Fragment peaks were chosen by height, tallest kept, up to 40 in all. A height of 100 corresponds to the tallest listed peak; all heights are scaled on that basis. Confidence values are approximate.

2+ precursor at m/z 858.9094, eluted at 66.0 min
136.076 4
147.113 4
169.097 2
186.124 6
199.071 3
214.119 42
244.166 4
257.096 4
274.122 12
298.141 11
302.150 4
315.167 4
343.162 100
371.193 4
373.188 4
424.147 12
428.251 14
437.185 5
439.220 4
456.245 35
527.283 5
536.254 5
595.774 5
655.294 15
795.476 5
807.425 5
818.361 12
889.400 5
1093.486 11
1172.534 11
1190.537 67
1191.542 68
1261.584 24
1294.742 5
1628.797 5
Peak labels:
m/z 147.113: y1 +K
m/z 439.220: y3 +YE
m/z 655.294: y5 +SE
m/z 818.361: y6 +Y
m/z 889.400: y7 +A
m/z 1093.486: y9 +GF
m/z 1190.537: y10 +P
m/z 595.774: y10²⁺
m/z 1261.584: y11 +A
m/z 214.119: b2 +(cam)-VG
m/z 343.162: b3 +E
m/z 456.245: b4 +I
m/z 527.283: b5 +A
m/z 1172.534: y10-H2O
m/z 186.124: a2
m/z 315.167: a3
m/z 428.251: a4
m/z 169.097: internal AP
m/z 302.150: internal PGF
m/z 371.193: internal GEIA
m/z 373.188: internal APGF
m/z 536.254: internal PGFAY
m/z 136.076: Y immonium
m/z 1191.542: y10 isotope
Top hit: (cam)-VGEIAPGFAYSEYEK (0.75)

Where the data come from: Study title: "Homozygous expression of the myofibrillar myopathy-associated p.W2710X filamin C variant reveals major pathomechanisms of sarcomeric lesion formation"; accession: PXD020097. In terms of species, the sample is from Mus musculus. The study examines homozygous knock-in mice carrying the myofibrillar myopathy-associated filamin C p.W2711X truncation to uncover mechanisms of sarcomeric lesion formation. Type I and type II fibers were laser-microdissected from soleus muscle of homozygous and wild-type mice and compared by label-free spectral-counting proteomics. Experimental condition: material: soleus muscle fiber sarcoplasm, laser-microdissected; extract: tryptic digest. Protease: trypsin. Instrument = Q Exactive.